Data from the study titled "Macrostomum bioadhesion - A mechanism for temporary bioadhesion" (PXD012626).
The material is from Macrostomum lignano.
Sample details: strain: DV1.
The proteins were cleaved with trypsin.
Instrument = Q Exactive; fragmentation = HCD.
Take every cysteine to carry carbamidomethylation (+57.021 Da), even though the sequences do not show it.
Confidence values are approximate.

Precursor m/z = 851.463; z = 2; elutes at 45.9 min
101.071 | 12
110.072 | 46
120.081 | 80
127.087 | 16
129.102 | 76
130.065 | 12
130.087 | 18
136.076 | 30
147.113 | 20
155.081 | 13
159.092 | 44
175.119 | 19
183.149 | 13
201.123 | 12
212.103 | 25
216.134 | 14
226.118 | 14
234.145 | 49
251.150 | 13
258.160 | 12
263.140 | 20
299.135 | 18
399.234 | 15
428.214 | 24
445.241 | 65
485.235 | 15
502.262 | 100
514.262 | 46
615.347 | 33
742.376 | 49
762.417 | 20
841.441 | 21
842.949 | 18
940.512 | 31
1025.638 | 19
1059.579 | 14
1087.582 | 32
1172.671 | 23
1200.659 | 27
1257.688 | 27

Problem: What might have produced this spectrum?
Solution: RLEDLDVVFLGPNSK
Certainty: 99%

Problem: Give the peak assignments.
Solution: 502.262 (y5) | 120.081 (F immonium) | 129.102 (y1-18) | 445.241 (y4) | 234.145 (y2) | 742.376 (b6) | 514.262 (b4) | 615.347 (y6) | 1087.582 (b9) | 940.512 (b8) | 1257.688 (b11) | 1200.659 (b10) | 212.103 (internal-PN) | 428.214 (y4-17) | 1172.671 (a10) | 841.441 (b7) | 147.113 (y1) | 762.417 (y7) | 130.087 (y1-17) | 299.135 (internal-PNS) | 842.949 (parent-17(2+)) | 127.087 (internal-GP-28) | 399.234 (b3) | 485.235 (y5-17) | 1059.579 (a9) | 216.134 (y2-18) | 155.081 (internal-GP)

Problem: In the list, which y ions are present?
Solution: y1, y2, y4, y5, y6 and y7.

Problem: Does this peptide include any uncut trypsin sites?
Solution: The count is 1, after R1.

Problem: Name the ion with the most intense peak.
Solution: mz=502.262; ion=y5; description=the last 5 residues (GPNSK), charge 1+

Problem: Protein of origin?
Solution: Propionyl-CoA carboxylase alpha chain, mitochondrial (A0A1I8GL11), residues 1561 to 1575; it is shared, with other genes numbering 5.